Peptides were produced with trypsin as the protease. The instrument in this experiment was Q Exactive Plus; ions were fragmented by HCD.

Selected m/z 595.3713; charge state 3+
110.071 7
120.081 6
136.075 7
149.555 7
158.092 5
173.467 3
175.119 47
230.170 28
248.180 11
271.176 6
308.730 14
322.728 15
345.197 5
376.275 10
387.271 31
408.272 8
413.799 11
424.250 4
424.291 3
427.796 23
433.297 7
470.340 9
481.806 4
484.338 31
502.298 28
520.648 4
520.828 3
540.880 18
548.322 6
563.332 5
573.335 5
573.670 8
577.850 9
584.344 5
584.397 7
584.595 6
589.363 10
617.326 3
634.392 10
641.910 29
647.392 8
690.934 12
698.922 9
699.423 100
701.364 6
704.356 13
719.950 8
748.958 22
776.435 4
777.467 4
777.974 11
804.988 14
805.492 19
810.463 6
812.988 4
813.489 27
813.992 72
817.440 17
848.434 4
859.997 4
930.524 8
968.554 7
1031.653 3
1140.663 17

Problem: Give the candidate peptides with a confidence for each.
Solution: (+229.16)-GK(+229.16)PLIISDDVIR (confident)

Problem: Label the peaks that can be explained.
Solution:
y1-NH3	158.092
y1	175.119
intact tag	230.170
y2-NH3	271.176
b2^2	322.728
y3	387.271
b4^2	427.796
b5^2	484.338
y4	502.298
b6^2	540.880
b7^2	584.397
precursor-H2O^3	589.363
y5	617.326
b8^2	641.910
b9^2	699.423
y6	704.356
b10^2	748.958
b11^2	805.492
y7	817.440
y8	930.524
y10	1140.663

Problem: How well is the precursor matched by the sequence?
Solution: The error is -2.9 ppm, given a calculated m/z of 595.3730.

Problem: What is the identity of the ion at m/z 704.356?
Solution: The peak at m/z 704.356 is y6: the last 6 residues (SDDVIR), charge 1+.

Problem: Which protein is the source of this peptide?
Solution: chitin synthase (CTHT_0030060, G0S3N8, Chaetomium thermophilum), residues 1325 to 1336.

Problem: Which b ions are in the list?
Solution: b2, b4, b5, b6, b7, b8, b9, b10 and b11.